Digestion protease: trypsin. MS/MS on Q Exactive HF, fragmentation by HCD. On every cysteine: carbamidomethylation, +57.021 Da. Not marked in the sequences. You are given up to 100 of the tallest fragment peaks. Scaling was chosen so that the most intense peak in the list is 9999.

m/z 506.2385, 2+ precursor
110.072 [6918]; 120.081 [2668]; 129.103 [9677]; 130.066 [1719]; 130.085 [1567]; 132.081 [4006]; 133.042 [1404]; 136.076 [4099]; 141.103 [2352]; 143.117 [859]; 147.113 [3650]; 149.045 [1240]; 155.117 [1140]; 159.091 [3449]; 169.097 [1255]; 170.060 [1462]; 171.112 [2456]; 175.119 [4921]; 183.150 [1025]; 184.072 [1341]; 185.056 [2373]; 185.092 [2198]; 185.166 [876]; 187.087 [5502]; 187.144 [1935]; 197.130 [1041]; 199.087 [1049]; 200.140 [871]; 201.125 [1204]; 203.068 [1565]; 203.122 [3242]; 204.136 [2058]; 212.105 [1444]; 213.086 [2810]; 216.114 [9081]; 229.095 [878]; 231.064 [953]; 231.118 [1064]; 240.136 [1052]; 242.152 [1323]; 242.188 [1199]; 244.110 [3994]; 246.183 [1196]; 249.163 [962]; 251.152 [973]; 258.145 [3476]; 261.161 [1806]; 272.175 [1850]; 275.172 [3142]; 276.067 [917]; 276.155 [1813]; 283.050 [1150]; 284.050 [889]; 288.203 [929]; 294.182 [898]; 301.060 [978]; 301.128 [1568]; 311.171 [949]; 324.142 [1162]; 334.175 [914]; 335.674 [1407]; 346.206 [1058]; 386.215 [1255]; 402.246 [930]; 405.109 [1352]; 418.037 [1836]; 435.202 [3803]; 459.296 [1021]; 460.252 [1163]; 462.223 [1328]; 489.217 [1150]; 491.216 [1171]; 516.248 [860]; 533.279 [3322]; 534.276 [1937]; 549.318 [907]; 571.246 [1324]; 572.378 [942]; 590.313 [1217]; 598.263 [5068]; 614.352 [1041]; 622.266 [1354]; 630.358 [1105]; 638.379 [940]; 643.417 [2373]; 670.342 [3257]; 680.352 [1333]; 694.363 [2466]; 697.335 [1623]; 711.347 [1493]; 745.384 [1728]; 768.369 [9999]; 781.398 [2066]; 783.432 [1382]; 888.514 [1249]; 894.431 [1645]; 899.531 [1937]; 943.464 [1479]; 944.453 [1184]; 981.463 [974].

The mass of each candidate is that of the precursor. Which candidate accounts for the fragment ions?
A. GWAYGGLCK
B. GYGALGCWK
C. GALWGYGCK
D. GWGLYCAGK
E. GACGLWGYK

D, GWGLYCAGK. In terms of matched b and y ions, the counts are 5 for A, 1 for B, 2 for C, 9 for D and 1 for E.

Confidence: 0.99
Matched peaks: 768.37 y7 | 129.10 y1-H2O | 216.11 a2 | 598.26 y5 | 136.08 Y immonium | 244.11 b2 | 435.20 y4 | 147.11 y1 | 258.15 y3-NH3 | 159.09 W immonium | 275.17 y3 | 204.14 y2 | 301.13 b3 | 130.09 y1-NH3 | 711.35 y6 | 133.04 C(cam) immonium | 334.18 internal GLY
Another precursor seems to contribute: DDNNLCLHFNPR (3+, m/z 505.57): 175.12 y1 | 231.06 b2 | 386.22 y3 | 533.28 y4 | 670.34 y5 | 783.43 y6